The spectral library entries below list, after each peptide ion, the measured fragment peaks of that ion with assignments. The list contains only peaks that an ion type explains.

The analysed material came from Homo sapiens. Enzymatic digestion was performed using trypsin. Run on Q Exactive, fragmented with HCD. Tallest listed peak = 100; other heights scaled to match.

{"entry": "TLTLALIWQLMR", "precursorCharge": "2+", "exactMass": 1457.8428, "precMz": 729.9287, "peaks": {"101.071": [35, "immonium Q"],"104.053": [14, "immonium M"],"159.091": [32, "immonium W"],"175.119": [39, "y1"],"187.144": [100, "a2"],"197.129": [13, "b2-H2O"],"199.180": [13, "LI-CO internal"],"215.139": [74, "b2"],"227.175": [14, "LI internal"],"268.166": [13, "TLA-H2O internal"],"286.175": [23, "TLA internal"],"298.176": [35, "b3-H2O"],"316.187": [18, "b3"],"411.259": [7, "b4-H2O"],"419.243": [7, "y3"],"482.298": [20, "b5-H2O"],"547.303": [16, "y4"],"733.381": [71, "y5"],"846.466": [51, "y6"],"959.551": [58, "y7"],"1030.588": [49, "y8"],"1244.729": [28, "y10"]}}
Probability correct: 99%